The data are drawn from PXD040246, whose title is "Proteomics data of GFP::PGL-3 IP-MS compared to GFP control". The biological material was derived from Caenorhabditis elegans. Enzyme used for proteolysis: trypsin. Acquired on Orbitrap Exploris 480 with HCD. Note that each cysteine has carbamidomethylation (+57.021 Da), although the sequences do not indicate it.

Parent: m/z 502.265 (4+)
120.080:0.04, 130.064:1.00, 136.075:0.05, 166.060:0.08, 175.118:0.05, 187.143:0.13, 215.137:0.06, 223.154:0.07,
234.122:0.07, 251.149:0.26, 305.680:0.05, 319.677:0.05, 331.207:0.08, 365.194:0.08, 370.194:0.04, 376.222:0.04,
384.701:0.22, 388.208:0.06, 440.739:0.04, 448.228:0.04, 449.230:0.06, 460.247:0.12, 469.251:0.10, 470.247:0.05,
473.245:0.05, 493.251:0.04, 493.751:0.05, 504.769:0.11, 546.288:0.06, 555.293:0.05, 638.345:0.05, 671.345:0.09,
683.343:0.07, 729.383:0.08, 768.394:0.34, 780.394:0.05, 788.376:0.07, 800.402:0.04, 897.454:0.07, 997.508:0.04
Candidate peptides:
1. LHHLHLEGATPWT[-18.0106]AEGVR [good]
Intensity explained: 33%
Bonds covered: 12 of 17
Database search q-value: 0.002
From protein: Acetyl-CoA hydrolase (acer-1, Q18599)
Organism: Caenorhabditis elegans
Order not shown by the fragments: L1-H2, L4-H5, W12-A14, G16-V17
Peak assignments: y(1) 175.118, a(2) 223.154, b(2) 251.149, b(5)^2+ 319.677, y(3) 331.207, b(3)-H2O 370.194, b(6)^2+ 376.222, b(3) 388.208, b(7)^2+ 440.739, y(8)^2+ 449.230, y(4) 460.247, b(8)^2+ 469.251, b(9)^2+ 504.769, b(10)-H2O^2+ 546.288, b(10)^2+ 555.293, b(5) 638.345, y(7) 800.402, y(8) 897.454